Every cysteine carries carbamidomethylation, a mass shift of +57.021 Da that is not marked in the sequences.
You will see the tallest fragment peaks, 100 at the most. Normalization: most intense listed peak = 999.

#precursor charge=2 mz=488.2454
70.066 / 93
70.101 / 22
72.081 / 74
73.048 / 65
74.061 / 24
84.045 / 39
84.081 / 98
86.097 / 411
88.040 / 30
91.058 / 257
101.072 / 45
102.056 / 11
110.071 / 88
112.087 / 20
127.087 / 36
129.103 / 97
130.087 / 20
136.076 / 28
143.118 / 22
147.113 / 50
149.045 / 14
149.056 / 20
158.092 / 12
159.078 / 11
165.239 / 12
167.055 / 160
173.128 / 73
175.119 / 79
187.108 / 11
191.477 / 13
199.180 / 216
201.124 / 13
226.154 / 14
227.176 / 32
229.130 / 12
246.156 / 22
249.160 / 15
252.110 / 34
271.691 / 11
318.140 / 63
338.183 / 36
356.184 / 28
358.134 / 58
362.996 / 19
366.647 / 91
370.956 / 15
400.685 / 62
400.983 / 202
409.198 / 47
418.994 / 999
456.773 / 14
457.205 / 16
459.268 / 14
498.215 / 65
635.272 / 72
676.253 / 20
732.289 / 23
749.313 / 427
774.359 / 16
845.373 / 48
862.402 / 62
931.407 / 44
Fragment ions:
ion	m/z
imm L/I	86.097
imm H	110.071
imm R-NH3	112.087
imm Y	136.076
y1-NH3	158.092
y1	175.119
a2	199.180
b2	227.176
y4++	318.140
y2	338.183
y5-NH3++	366.647
y3	498.215
y4	635.272
y5-NH3	732.289
y5	749.313
y6-NH3	845.373
y6	862.402
Putative IDs:
- LINHCYR (confidence 0.99)
Modifications: only the fixed ones | Theoretical neutral mass: 974.4756 Da | Cleavages seen: 6 of 6 | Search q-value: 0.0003 | Measured neutral mass: 974.476 Da | Residues whose order the peaks leave open: none

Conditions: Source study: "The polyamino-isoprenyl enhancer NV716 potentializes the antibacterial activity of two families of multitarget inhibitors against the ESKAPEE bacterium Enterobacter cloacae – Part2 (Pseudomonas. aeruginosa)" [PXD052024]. Material from Pseudomonas aeruginosa BWHPSA046 was analysed. Experimental condition: strain: PAO1; material: total cell lysate; extract: streptavidin enrichment of desthiobiotin-clicked proteins. Digestion was done with trypsin. What were the spectra measured on? Q Exactive Plus. Note that fragments of known charge are reported as if singly charged.